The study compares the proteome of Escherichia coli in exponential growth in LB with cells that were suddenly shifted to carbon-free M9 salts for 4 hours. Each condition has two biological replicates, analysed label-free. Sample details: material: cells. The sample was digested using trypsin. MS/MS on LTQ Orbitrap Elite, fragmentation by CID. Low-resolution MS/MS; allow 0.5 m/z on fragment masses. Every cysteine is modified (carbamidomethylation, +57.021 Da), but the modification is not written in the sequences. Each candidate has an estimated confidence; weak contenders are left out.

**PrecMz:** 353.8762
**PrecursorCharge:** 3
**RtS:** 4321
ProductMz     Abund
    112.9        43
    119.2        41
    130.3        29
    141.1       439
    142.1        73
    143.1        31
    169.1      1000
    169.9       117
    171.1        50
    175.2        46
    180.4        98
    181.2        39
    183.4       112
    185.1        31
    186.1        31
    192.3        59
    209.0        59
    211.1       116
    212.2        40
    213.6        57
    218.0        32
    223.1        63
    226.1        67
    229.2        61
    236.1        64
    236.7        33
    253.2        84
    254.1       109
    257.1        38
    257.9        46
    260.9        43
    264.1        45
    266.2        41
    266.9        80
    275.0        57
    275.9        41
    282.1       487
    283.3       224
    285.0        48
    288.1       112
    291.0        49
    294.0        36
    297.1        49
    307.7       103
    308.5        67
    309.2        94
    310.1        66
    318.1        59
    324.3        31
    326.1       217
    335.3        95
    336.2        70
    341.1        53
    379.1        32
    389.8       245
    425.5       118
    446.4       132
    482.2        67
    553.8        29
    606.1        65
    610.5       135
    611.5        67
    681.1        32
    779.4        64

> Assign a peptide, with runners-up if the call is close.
{"PALPAGGAHIR": 0.99}

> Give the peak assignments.
- 141.1: a2
- 169.1: b2
- 175.2: y1
- 254.1: a3 or b6(2+)
- 282.1: b3
- 288.1: y2
- 309.2: b8-H2O(2+)
- 341.1: y7(2+)
- 379.1: b4
- 389.8: y8(2+)
- 425.5: y3
- 446.4: y9(2+)
- 610.5: y6
- 611.5: y6 iso1